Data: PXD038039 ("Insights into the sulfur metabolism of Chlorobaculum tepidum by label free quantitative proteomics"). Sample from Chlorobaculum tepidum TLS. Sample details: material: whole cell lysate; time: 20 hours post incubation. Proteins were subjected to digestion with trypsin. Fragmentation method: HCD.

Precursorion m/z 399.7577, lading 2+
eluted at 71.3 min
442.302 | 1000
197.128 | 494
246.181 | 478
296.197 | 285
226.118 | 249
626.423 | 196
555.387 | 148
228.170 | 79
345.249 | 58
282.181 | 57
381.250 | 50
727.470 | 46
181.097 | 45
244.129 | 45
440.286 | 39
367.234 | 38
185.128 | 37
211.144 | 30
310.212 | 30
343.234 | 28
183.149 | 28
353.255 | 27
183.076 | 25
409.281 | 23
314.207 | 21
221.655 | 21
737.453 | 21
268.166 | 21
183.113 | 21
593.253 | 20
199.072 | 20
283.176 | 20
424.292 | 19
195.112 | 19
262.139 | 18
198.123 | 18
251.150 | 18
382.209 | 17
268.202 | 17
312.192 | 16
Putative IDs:
1. ATAIPVVK, almost certain
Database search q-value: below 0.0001
Source protein: Carbamoyl-phosphate synthase, large subunit (carB2, Q8KC34)
Protein positions: 390-397
Taxon: Chlorobaculum tepidum
Annotated peaks:
* 442.30 = y4
* 197.13 = internal PV
* 246.18 = y2
* 296.20 = internal PVV
* 226.12 = b3-H2O
* 626.42 = y6
* 555.39 = y5
* 228.17 = y2-H2O
* 345.25 = y3
* 282.18 = internal AIP
* 381.25 = internal AIPV
* 727.47 = y7
* 244.13 = b3
* 185.13 = internal AI
* 211.14 = internal IP
* 310.21 = internal IPV
* 183.15 = internal IP-CO
* 409.28 = internal IPVV
* 221.66 = y4++
* 424.29 = y4-H2O